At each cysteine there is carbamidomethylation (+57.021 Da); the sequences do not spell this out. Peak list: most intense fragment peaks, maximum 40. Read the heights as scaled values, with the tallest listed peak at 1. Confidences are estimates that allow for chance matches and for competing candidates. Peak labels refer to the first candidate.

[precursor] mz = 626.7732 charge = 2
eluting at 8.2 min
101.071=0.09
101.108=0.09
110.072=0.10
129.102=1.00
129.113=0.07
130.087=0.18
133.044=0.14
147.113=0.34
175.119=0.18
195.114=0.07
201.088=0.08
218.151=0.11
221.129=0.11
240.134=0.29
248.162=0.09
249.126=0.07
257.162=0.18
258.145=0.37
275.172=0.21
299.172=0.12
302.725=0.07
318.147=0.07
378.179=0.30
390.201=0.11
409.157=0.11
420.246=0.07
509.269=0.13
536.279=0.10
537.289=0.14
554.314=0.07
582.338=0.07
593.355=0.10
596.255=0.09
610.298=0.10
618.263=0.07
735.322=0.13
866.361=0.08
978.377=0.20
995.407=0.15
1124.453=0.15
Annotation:
147.11: y1 +K
275.17: y2 +Q
390.20: y3 +D
735.32: y6 +SEE
866.36: y7 +M
995.41: y8 +E
1124.45: y9 +E
258.15: b2 +KE
978.38: b8
129.10: y1-H2O
130.09: y1-NH3
257.16: y2-H2O
240.13: b2-H2O
101.11: a1
618.26: parent-NH3++
101.07: immonium Q
Leading candidate: KEEMSEEDQK (confidence 99%)
Mods: none; Calculated monoisotopic mass: 1251.5289 Da; Share of listed intensity explained: 59%; Measured neutral mass: 1251.532 Da

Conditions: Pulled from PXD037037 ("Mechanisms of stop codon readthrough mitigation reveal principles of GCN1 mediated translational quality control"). Organisms in this study: Caenorhabditis elegans and Homo sapiens. The study examines how metazoan cells clear proteins made by stop codon readthrough into the 3′UTR, involving the BAG6 chaperone complex and the ribosome collision sensor GCN1. Proteomics covers affinity pull-downs (GFP-Trap interactome and mRNA pull-down of a YFP reporter) from C. elegans and samples from human HEK293 cells. Protein digestion was performed with trypsin. The instrument in this experiment was Q Exactive HF; ions were fragmented by HCD.